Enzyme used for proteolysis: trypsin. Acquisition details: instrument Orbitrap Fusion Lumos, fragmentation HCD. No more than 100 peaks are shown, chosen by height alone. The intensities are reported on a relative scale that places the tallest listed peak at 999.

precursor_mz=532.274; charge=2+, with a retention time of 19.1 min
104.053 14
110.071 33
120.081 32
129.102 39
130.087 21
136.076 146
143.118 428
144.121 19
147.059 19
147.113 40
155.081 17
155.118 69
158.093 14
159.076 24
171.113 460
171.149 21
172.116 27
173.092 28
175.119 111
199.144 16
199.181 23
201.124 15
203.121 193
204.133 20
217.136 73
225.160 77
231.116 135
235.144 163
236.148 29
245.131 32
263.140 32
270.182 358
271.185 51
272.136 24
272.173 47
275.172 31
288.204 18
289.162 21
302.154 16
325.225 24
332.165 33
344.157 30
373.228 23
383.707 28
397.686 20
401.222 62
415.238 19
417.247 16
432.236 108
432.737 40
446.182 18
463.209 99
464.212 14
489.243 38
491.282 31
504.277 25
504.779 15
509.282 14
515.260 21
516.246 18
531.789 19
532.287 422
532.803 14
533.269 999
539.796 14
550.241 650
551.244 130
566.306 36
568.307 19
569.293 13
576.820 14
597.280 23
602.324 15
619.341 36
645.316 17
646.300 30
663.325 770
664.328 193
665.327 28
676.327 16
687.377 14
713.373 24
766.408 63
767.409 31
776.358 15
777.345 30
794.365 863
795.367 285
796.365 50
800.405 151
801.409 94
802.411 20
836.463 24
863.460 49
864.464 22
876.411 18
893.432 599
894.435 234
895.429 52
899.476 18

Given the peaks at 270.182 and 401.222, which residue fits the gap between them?
The residue matching the gap of 131.040 is methionine (M), residue mass 131.040.

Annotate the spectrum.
{"175.119": "y1", "289.162": "y2", "463.209": "y3", "550.241": "y4", "663.325": "y5", "332.165": "y5(2+)", "794.365": "y6", "397.686": "y6(2+)", "893.432": "y7", "171.113": "b2", "270.182": "b3", "401.222": "b4", "158.093": "y1-NH3", "272.136": "y2-NH3", "446.182": "y3-NH3", "645.316": "y5-H2O", "646.300": "y5-NH3", "776.358": "y6-H2O", "777.345": "y6-NH3", "876.411": "y7-NH3", "143.118": "a2", "373.228": "a4", "171.149": "VV-CO internal", "199.144": "VV internal", "201.124": "IS internal", "203.121": "VM-CO internal", "217.136": "MI-CO internal", "231.116": "VM internal", "245.131": "MI internal", "104.053": "M immonium", "144.121": "a2 M+1", "172.116": "b2 M+1", "271.185": "b3 M+1", "464.212": "y3 M+1", "551.244": "y4 M+1", "664.328": "y5 M+1", "665.327": "y5 M+2", "795.367": "y6 M+1", "796.365": "y6 M+2", "894.435": "y7 M+1"}

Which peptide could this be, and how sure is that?
AVVMISC[Propionamide]NR
Est. probability: 90%

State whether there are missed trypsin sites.
None.

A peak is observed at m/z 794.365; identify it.
The identity of the m/z 794.365 peak is y6: the last 6 residues (MISCNR), charge 1+.